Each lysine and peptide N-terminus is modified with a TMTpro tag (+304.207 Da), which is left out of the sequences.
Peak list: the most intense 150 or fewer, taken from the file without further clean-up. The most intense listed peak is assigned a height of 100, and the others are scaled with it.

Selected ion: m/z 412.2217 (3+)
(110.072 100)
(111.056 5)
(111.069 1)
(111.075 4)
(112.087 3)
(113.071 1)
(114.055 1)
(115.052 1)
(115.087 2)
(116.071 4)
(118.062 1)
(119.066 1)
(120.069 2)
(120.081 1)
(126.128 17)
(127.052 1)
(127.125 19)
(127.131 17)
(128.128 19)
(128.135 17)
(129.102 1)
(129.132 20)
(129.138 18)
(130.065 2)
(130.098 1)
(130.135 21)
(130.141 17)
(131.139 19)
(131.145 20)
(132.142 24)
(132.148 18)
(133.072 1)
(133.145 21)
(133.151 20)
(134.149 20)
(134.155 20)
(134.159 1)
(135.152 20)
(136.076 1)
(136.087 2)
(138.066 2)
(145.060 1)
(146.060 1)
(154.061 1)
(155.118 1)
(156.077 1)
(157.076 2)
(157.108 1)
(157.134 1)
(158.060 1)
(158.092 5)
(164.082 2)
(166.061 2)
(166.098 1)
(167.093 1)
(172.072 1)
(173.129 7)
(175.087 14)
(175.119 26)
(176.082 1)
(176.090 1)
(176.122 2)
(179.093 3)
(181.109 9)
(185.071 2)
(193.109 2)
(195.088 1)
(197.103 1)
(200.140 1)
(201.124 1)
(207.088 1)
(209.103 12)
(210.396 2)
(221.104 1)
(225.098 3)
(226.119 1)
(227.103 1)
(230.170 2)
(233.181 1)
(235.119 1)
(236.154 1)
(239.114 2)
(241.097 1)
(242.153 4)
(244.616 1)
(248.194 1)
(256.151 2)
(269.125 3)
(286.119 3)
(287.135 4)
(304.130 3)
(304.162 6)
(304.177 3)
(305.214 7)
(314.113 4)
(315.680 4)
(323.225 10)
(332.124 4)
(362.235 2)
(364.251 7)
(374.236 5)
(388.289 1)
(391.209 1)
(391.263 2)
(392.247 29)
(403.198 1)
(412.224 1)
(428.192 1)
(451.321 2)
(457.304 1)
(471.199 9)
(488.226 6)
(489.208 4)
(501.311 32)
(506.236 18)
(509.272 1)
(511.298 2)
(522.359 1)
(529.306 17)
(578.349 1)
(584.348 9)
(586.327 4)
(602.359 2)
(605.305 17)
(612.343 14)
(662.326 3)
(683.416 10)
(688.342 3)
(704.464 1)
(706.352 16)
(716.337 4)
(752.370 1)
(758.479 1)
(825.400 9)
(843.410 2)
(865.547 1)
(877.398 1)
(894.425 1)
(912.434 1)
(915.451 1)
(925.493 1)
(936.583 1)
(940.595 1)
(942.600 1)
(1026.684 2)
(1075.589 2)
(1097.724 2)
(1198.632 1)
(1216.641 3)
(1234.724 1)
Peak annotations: 175.119 = y1+, 304.162 = y2+, 506.236 = y3+, 605.305 = y4+, 706.352 = y5+, 843.410 = y6+, 392.247 = b1+, 529.306 = b2+, 315.680 = b3++, 157.108 = y1-H2O+, 158.092 = y1-NH3+, 287.135 = y2-NH3+, 488.226 = y3-H2O+, 489.208 = y3-NH3+, 244.616 = y3-H2O++, 688.342 = y5-H2O+, 825.400 = y6-H2O+, 511.298 = b2-H2O+, 256.151 = b2-H2O++, 612.343 = b3-H2O+, 364.251 = a1+, 501.311 = a2+, 602.359 = a3+, 412.224 = p+++, 173.129 = int. TV-CO, 201.124 = int. TV, 221.104 = int. HT-H2O, 239.114 = int. HT, 304.130 = int. W(ox)E-CO, 314.113 = int. W(ox)E-H2O, 332.124 = int. W(ox)E, 403.198 = int. TVW(ox), 110.072 = imm(H), 112.087 = imm(R-NH3), 305.214 = tag ion, 126.128 = tag reporter, 127.125 = tag reporter, 127.131 = tag reporter, 128.128 = tag reporter, 128.135 = tag reporter, 129.132 = tag reporter, 129.138 = tag reporter, 130.135 = tag reporter, 130.141 = tag reporter, 131.139 = tag reporter, 131.145 = tag reporter, 132.142 = tag reporter, 132.148 = tag reporter, 133.145 = tag reporter, 133.151 = tag reporter, 134.149 = tag reporter, 134.155 = tag reporter, 134.159 = tag reporter, 135.152 = tag reporter, 111.075 = imm(H) isotope, 176.122 = y1+ isotope
Assignment: SHTVW(ox)ER
Confidence: 0.90
Competing matches: none found
Theoretical neutral mass: 1233.6427 Da
Share of listed intensity explained: 77%
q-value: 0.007
Organism: Homo sapiens
Neutral mass: 1233.643 Da
Stretches of unproven order: none

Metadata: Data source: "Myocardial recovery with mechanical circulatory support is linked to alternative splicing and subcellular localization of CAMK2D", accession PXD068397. Source organism: Homo sapiens. Peptides were generated by digestion with trypsin. For these measurements the instrument was Q Exactive HF-X. These are deconvoluted peaks, so an ion of higher charge, the precursor included, can appear at its 1+ m/z.